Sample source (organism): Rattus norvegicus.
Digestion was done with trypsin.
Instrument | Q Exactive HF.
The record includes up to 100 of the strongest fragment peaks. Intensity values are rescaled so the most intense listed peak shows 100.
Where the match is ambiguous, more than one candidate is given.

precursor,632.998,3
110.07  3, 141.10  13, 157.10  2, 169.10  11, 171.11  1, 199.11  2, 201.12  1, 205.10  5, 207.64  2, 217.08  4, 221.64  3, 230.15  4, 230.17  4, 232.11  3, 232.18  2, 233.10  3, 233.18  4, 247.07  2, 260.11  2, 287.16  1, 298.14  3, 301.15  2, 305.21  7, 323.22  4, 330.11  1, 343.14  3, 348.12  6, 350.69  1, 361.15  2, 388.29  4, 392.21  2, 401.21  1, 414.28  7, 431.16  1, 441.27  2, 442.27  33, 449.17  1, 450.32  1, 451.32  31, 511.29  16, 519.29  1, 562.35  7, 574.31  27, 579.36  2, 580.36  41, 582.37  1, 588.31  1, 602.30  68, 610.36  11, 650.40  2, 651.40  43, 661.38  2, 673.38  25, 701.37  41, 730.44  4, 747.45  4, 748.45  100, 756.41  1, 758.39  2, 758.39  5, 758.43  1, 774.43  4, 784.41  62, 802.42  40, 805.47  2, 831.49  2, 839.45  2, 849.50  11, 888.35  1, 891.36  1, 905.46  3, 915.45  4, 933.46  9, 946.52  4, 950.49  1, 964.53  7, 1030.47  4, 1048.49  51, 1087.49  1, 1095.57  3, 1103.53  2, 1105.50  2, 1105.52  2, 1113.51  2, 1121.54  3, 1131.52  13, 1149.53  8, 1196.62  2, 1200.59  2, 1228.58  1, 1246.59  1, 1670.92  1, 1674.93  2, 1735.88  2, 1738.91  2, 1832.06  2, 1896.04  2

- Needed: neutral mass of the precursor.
  In daltons, 1895.972, from (m/z − 1.00728) × 3.

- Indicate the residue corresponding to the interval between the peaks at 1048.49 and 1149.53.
  Between the peaks lies a gap of 101.04, matching threonine (T), for which the residue mass is 101.05.

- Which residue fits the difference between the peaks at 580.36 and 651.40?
  The gap equals 71.04 and corresponds to alanine (A), which has a residue mass of 71.04.

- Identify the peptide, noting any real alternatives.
  [+304.2071]-HC[+57.0215]VTMDTPAEK[+304.2071]
Estimated confidence: 0.99
Could also be: none

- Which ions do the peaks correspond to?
  451.32  y1
580.36  y2
651.40  y3
748.45  y4
849.50  y5
964.53  y6
1095.57  y7
1196.62  y8
442.27  b1
221.64  b1(2+)
602.30  b2
701.37  b3
802.42  b4
933.46  b5
1048.49  b6
1149.53  b7
1246.59  b8
562.35  y2-H2O
730.44  y4-H2O
831.49  y5-H2O
946.52  y6-H2O
784.41  b4-H2O
915.45  b5-H2O
1030.47  b6-H2O
1131.52  b7-H2O
1228.58  b8-H2O
414.28  a1
574.31  a2
673.38  a3
774.43  a4
905.46  a5
1121.54  a7
141.10  internal-PA-CO
169.10  internal-PA
171.11  internal-TP-CO
199.11  internal-TP
201.12  internal-VT
205.10  internal-TM-CO
217.08  internal-DT
232.11  internal-C[+57.0215]V-CO
233.10  internal-TM
247.07  internal-MD
260.11  internal-C[+57.0215]V
298.14  internal-PAE
330.11  internal-TMD-H2O
343.14  internal-C[+57.0215]VT-H2O
348.12  internal-TMD
361.15  internal-C[+57.0215]VT
449.17  internal-TMDT
110.07  imm(H)
305.21  tag ion

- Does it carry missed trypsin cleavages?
  Missed sites: 0.

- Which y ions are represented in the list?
  y1, y2, y3, y4, y5, y6, y7 and y8.

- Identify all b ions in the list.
  b1, b2, b3, b4, b5, b6, b7 and b8.

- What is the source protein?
  Leucine-rich PPR motif-containing protein, mitochondrial (Lrpprc, Q5SGE0), residues 378 to 388.